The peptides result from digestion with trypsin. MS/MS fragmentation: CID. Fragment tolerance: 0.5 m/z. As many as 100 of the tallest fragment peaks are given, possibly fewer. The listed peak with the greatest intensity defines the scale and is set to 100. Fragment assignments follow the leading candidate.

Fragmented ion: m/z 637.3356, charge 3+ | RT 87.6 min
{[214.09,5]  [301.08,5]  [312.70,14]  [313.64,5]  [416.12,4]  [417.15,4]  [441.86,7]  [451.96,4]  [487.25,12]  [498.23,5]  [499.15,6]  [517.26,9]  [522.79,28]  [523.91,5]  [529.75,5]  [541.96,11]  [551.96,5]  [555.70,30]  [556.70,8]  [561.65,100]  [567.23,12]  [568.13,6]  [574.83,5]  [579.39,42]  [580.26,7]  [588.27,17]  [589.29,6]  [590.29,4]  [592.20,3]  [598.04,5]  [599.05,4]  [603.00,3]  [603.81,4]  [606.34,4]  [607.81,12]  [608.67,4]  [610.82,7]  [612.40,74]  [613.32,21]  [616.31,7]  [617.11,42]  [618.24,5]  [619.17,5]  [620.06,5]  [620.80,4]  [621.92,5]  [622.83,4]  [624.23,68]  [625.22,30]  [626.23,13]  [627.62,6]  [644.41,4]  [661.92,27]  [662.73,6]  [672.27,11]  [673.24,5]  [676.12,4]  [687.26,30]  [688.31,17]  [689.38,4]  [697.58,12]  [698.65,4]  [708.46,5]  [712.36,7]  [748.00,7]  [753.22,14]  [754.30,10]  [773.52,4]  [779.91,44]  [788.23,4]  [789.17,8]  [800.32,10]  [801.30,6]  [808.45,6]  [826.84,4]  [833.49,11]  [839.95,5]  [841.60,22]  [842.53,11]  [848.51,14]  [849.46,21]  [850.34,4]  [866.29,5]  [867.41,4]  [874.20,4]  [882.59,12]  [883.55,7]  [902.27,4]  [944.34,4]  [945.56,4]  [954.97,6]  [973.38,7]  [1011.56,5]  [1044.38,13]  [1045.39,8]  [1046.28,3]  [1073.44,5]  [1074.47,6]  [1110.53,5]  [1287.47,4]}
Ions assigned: y5 (624.23), y5²⁺ (312.70), y6 (753.22), y7 (866.29), y10²⁺ (561.65), b2 (214.09), b6 (676.12), b7 (789.17), b8 (902.27), b9 (973.38), b9²⁺ (487.25), b10 (1044.38), b10²⁺ (522.79), b11²⁺ (579.39), b16²⁺ (882.59), y5 iso1 (625.22), b10 iso1 (1045.39)
Call: NVFDEAILAALEPPE(cam)PK, probability 60%; or NVFDEAILAALEPPEPK(cam), probability 5%
Measured neutral mass: 1908.985 Da